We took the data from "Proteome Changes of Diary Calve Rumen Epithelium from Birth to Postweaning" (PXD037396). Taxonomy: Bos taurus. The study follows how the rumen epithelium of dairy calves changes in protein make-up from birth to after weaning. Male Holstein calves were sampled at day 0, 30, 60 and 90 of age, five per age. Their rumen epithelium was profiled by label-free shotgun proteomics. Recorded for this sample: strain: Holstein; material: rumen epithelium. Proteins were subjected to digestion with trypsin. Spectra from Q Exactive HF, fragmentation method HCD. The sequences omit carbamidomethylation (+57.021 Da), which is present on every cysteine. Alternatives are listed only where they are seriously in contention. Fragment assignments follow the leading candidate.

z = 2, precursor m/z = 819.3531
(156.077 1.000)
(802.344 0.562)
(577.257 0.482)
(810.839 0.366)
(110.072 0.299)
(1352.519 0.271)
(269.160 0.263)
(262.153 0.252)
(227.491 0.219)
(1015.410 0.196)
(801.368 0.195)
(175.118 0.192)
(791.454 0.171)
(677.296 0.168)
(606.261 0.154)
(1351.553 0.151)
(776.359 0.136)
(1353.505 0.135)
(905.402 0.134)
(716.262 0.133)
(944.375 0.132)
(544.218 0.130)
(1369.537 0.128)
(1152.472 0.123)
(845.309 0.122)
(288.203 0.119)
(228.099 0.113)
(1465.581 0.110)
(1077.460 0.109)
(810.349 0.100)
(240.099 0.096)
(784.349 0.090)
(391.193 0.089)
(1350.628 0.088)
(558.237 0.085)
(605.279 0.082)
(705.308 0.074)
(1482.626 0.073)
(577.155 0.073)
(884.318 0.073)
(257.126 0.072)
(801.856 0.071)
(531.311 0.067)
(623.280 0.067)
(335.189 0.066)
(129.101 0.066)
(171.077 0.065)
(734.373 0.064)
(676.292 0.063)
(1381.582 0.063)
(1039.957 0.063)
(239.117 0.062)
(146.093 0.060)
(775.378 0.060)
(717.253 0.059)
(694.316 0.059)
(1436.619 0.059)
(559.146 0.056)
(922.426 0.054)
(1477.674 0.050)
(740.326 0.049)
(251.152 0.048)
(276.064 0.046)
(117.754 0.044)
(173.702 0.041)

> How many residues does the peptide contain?
Residues: 14.

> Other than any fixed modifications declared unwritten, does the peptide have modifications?
Nope.

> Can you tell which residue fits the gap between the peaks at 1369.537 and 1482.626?
Gap: 113.089 | Match: leucine or isoleucine (L/I) | Residue mass: 113.084

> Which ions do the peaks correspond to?
y1 +H (156.077), y2 +I (269.160), y4 +CD (544.218), y6 +GD (716.262), y7 +E (845.309), y8 +V (944.375), y9 +A (1015.410), y10 +H (1152.472), y12 +TQ (1381.582), b2 +QQ (257.126), b5 +TQH (623.280), b6 +A (694.316), b8 +VE (922.426), b12 (1369.537), b13 +I (1482.626), y2-H2O (251.152), b2-H2O (239.117), b2-NH3 (240.099), b5-H2O (605.279), b5-NH3 (606.261), b6-NH3 (677.296), b7-H2O (775.378), b7-NH3 (776.359), b8-NH3 (905.402), b10-NH3 (1077.460), b12-NH3 (1352.519), b13-NH3 (1465.581), prec-H2O^2+ (810.349), prec-NH3^2+ (810.839), internal DC (276.064), imm. H (110.072)

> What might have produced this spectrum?
  QQTQHAVEGDCDIH: 99%